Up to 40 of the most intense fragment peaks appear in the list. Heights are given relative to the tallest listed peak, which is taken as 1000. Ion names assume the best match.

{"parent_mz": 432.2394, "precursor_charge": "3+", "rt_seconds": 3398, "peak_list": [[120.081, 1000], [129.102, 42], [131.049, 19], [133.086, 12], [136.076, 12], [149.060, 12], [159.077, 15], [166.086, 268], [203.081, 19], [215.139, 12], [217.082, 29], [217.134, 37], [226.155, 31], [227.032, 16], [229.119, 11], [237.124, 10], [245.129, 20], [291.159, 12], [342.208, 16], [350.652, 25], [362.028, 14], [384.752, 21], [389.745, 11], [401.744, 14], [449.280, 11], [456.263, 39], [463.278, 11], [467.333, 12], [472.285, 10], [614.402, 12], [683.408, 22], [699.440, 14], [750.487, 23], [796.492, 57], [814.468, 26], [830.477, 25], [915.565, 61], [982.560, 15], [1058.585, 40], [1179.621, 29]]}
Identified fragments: y1 +F 166.086, y2 +A 237.124, b2 +FP 245.129, b5 +KKI 614.402, b7 +SE 830.477, b8(2+) +L 472.285, b9 +D 1058.585, b8-H2O(2+) 463.278, a2 217.134, SE internal 217.082, PK internal 226.155, LD internal 229.119, PKKI internal 467.333, PKKISE internal 683.408, immonium F 120.081
Proposed peptide: FPKKISELDAF (confidence 99%)
Modifications: none
Calculated mass: 1293.6969 Da
Mass error: -0.4 ppm
Species: Homo sapiens
Observed mass: 1293.696 Da
Residues whose order the peaks leave open: F1-P2, K3-I5, S6-E7

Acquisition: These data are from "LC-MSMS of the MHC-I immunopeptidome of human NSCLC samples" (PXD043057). Source species: Homo sapiens. There was no protease digestion in this experiment. Measurements were performed with orbitrap as the instrument.